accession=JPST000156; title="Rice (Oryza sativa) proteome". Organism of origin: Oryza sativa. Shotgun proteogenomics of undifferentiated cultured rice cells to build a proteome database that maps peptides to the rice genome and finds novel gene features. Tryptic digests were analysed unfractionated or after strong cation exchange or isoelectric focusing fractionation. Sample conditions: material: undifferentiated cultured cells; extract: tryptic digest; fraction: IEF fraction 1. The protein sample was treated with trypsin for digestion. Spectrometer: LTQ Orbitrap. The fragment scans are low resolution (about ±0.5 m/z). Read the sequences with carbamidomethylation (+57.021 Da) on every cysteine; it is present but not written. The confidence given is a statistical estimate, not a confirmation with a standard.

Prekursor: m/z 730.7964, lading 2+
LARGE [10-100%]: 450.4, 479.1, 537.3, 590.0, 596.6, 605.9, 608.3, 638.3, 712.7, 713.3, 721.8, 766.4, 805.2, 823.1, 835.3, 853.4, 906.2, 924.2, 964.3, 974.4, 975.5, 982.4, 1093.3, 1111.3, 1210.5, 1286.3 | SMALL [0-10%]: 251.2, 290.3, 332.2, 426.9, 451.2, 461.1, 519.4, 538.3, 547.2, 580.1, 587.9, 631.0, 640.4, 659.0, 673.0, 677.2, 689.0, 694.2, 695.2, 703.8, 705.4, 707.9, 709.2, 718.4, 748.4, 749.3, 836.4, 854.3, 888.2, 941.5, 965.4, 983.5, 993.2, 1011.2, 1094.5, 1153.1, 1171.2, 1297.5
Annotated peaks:
251.2	b2
290.3	y2
332.2	b3-H2O
450.4	y3
461.1	b4-H2O
479.1	b4
537.3	y4
538.3	y4 13C
605.9	y10^2+
608.3	b5
638.3	y5
677.2	b6-H2O
695.2	b6
721.8	precursor-H2O^2+
748.4	y6-H2O
749.3	y6-NH3
766.4	y6
805.2	b7-H2O
823.1	b7
835.3	y7-H2O
853.4	y7
854.3	y7 13C
906.2	b8-H2O
924.2	b8
964.3	y8-H2O
982.4	y8
1093.3	y9-H2O
1111.3	y9
1210.5	y10
1286.3	b11
1297.5	y11
Potential peptides:
- YSVEESQTSCDR: high, 99%
Modified residues: only the fixed ones
Chemical formula: C57H89N17O26S
Neutral mass: 1459.578 Da
Order not fixed by the main ion series: none